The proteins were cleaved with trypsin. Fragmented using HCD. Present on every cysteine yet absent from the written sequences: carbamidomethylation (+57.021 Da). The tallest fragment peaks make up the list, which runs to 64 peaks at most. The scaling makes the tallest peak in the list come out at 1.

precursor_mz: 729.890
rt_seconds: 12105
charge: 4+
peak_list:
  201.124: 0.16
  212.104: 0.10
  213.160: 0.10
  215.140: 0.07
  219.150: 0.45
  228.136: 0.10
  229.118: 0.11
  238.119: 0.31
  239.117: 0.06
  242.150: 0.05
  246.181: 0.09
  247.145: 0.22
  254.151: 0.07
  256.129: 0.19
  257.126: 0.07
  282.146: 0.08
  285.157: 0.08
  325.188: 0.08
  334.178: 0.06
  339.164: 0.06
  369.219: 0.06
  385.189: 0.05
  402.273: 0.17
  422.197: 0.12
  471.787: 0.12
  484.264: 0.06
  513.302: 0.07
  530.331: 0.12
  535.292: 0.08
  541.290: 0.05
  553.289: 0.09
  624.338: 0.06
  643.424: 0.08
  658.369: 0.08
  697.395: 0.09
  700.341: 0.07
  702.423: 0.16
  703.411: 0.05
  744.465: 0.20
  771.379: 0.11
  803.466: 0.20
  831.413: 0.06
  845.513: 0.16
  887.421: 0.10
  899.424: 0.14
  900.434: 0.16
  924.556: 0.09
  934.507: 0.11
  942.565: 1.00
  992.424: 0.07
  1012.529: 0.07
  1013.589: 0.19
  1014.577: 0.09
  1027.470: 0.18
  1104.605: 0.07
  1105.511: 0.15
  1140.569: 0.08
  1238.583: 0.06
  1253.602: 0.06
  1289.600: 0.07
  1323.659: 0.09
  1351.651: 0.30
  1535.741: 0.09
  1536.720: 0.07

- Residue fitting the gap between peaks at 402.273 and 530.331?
  The distance between the peaks is 128.058, which fits the residue mass of glutamine (Q), 128.059.

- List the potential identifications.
    VFSYMDRQPNLPSPGTLAPTTLQGVVK, probability 99%

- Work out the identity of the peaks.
  246.181 y2 | 402.273 y4 | 530.331 y5 | 643.424 y6 | 744.465 y7 | 845.513 y8 | 942.565 y9 | 471.787 y9^2 | 247.145 b2 | 334.178 b3 | 1027.470 b8 | 1351.651 b11 | 1535.741 b13 | 513.302 y5-NH3 | 924.556 y9-H2O | 887.421 b16-NH3^2 | 219.150 a2 | 1323.659 a11 | 212.104 internal PN | 215.140 internal TL | 228.136 internal NL | 238.119 internal PGT-H2O | 242.150 internal LQ | 256.129 internal PGT | 282.146 internal PSP | 285.157 internal QGV | 325.188 internal PNL

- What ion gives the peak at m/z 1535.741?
  m/z 1535.741, ion b13, the first 13 residues (VFSYMDRQPNLPS), charge 1+.

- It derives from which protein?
  Antigen peptide transporter 2 (TAP2, Q03519), residues 443 to 469.

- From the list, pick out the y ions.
  y2, y4, y5, y6, y7, y8 and y9.

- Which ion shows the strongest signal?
  m/z 942.565 is labelled y9, which refers to the last 9 residues (PTTLQGVVK), charge 1+.